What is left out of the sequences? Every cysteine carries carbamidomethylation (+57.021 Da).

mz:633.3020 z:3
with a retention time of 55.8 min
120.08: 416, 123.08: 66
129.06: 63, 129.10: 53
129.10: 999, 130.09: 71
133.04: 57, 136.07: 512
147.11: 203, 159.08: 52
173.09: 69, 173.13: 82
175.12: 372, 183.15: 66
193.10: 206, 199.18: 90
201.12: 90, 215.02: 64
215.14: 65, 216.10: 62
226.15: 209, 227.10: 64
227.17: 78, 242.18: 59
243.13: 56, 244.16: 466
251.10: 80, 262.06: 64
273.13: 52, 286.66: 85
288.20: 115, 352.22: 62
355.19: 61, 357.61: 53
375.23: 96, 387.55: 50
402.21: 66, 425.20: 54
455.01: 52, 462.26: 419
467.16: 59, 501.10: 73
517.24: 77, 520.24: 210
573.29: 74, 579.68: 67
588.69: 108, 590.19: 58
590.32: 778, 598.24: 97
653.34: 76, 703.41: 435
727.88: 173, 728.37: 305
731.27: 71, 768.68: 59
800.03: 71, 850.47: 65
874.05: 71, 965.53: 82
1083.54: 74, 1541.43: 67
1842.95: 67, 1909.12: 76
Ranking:
1. KICDCQENFIQSLSR 0.99
Formula: C78H128N24O27S2
Theoretical neutral mass: 1896.8822 Da
Matched intensity: 36%
Backbone bonds with an ion: 9 of 14
Protein's organism: Saccharomyces cerevisiae
Observed mass: 1896.884 Da
Peak annotations: 590.32 = y5+, 703.41 = y6+, 462.26 = y4+, 120.08 = imm(F), 175.12 = y1+, 193.10 = b3-NH3++, 598.24 = b9++, 375.23 = y3+, 286.66 = y5-H2O++, 517.24 = b4+, 573.29 = y5-NH3+, 402.21 = b3+, 850.47 = y7+, 242.18 = b2+, 133.04 = imm(C(cam))

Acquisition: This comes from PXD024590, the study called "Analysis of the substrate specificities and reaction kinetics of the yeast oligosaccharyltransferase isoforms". organism=Saccharomyces cerevisiae. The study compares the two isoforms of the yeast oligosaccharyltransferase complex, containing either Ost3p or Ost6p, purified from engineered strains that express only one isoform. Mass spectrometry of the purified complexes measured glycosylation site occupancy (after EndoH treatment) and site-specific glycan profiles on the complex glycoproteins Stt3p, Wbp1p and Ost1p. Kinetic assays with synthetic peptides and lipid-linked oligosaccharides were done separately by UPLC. Sample conditions: strain: BY4742 derivative; material: purified oligosaccharyltransferase complex; genotype: OST3 complex only (ost6 deletion, OST3 overexpression, OST4-1D4 tag); extract: tryptic peptides, EndoH deglycosylated. Digestion was done with trypsin. Setup: Q Exactive, HCD.